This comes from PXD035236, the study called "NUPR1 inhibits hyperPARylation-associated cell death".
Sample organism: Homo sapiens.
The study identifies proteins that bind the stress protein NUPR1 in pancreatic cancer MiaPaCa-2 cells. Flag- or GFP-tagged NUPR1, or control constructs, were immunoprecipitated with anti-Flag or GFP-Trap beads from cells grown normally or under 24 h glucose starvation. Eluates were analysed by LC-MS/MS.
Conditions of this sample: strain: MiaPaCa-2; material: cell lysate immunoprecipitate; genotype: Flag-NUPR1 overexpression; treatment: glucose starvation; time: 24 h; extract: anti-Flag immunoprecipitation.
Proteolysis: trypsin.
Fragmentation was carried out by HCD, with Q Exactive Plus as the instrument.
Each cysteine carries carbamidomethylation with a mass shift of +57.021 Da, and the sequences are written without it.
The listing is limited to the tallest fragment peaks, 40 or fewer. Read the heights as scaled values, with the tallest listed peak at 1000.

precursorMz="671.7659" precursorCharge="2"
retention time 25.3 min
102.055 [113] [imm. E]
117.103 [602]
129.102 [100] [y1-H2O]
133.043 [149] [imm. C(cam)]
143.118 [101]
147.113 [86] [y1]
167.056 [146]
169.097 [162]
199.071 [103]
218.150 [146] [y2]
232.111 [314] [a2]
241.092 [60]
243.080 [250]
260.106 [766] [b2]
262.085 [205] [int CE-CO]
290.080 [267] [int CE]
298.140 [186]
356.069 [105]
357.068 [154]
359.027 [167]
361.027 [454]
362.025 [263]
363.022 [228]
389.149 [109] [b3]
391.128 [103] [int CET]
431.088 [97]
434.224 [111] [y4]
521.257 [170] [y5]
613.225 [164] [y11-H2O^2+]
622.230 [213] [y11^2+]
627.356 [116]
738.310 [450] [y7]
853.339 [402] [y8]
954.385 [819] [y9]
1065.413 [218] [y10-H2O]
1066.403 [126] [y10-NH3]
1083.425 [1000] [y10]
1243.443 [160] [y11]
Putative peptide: VCETDGCSSEAK, probability 0.99
PTMs: only the fixed ones; Mass error: -0.3 ppm; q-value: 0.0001; From protein: Methionine aminopeptidase 1 (METAP1, P53582); Protein's organism: Homo sapiens; Neutral mass: 1341.517 Da; Order not shown by the fragments: G6-C7, S9-E10